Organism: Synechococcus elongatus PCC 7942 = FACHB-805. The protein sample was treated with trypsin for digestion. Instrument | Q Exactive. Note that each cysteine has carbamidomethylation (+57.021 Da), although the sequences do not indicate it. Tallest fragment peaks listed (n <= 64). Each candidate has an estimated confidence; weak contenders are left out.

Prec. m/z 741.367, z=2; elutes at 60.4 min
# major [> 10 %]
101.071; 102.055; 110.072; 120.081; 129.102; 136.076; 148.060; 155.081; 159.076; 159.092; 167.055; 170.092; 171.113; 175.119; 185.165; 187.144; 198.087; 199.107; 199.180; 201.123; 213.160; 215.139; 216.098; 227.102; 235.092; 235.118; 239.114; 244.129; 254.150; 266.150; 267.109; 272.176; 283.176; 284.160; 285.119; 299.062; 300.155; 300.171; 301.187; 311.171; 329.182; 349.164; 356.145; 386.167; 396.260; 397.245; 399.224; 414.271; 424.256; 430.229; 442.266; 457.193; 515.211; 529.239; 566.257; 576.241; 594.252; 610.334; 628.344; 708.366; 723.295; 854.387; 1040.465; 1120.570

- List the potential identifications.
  {"GGTLLWIPEETHE": "high"}

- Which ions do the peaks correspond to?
  285.119 -> y2; 216.098 -> b3; 311.171 -> b4-H2O; 159.092 -> imm. W; 110.072 -> imm. H; 386.167 -> y3; 329.182 -> b4; 854.387 -> y7; 198.087 -> b3-H2O; 594.252 -> int(PEETH); 424.256 -> b5-H2O; 148.060 -> y1; 356.145 -> int(PEE); 1040.465 -> y8; 301.187 -> a4; 515.211 -> y4; 457.193 -> int(PEET); 102.055 -> imm. E; 414.271 -> a5; 442.266 -> b5; 723.295 -> y6-H2O; 610.334 -> b6-H2O; 267.109 -> y2-H2O; 628.344 -> b6

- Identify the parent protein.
  DNA-directed RNA polymerase subunit beta' (rpoC2, Q31N15), residues 628 to 640; it is shared, with other genes numbering 1.